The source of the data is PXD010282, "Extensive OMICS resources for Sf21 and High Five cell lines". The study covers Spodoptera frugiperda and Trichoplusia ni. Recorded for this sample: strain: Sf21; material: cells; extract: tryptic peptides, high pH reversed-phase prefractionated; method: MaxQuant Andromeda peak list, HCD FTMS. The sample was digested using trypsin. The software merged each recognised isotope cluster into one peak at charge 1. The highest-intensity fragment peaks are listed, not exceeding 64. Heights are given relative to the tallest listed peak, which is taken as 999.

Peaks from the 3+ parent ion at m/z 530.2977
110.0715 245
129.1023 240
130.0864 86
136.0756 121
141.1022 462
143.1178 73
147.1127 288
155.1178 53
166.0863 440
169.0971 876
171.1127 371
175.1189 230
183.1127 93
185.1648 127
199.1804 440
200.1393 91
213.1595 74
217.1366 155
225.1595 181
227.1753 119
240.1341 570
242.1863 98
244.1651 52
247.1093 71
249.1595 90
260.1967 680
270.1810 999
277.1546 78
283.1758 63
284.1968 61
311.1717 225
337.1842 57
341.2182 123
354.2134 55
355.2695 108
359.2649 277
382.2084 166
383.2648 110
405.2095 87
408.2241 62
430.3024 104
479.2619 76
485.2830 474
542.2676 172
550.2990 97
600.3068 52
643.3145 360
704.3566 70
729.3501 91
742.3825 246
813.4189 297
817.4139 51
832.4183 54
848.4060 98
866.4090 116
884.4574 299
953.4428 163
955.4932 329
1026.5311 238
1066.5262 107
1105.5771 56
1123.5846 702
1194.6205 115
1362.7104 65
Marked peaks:
110.07 → immonium H
175.12 → y1
199.18 → a2
227.18 → b2
240.13 → int. PAA
311.17 → int. AAPA
337.18 → int. PAAP
382.21 → int. PAAAA
405.21 → y3
408.22 → int. PAAPA
479.26 → int. PAAPAA
542.27 → y4
643.31 → y5
742.38 → y6
813.42 → y7
884.46 → y8
955.49 → y9
1026.53 → y10
1105.58 → y11-H2O
1123.58 → y11
1194.62 → y12
1362.71 → y14
Potential peptides:
1. ILPAAPAAAAVTHTER	very strong, 99%
PTMs: none
Formula: C70H117N21O21
Mass error: -1.3 ppm
Matched intensity: 39%
Backbone bonds with an ion: 12 of 15
Measured neutral mass: 1587.871 Da
Specificity: one end was not made by the enzyme